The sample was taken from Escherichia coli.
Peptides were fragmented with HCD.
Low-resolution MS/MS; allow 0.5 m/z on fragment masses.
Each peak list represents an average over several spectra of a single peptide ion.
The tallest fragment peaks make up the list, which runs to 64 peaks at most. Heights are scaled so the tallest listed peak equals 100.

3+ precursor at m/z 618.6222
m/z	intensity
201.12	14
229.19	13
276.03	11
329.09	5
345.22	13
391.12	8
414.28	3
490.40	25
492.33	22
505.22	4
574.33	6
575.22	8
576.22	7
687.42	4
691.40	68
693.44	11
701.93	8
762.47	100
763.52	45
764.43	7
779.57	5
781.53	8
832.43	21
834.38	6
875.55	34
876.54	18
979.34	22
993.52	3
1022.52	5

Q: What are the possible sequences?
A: LDC(cam)DAEQM(ox)IAAQFGLR (0.99)

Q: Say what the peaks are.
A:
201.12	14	a2
229.19	13	b2
276.03	11	unknown
329.09	5	unknown
345.22	13	y3
391.12	8	unknown
414.28	3	unknown
490.40	25	b8++
492.33	22	y4
505.22	4	unknown
574.33	6	unknown
575.22	8	b5
576.22	7	unknown
687.42	4	unknown
691.40	68	y6
693.44	11	unknown
701.93	8	unknown
762.47	100	y7
763.52	45	y7 isotope
764.43	7	unknown
779.57	5	unknown
781.53	8	unknown
832.43	21	b7
834.38	6	unknown
875.55	34	y8
876.54	18	y8 isotope
979.34	22	b8
993.52	3	unknown
1022.52	5	y9

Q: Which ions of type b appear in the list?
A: b2, b5, b7 and b8.

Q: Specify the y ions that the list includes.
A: y3, y4, y6, y7, y8 and y9.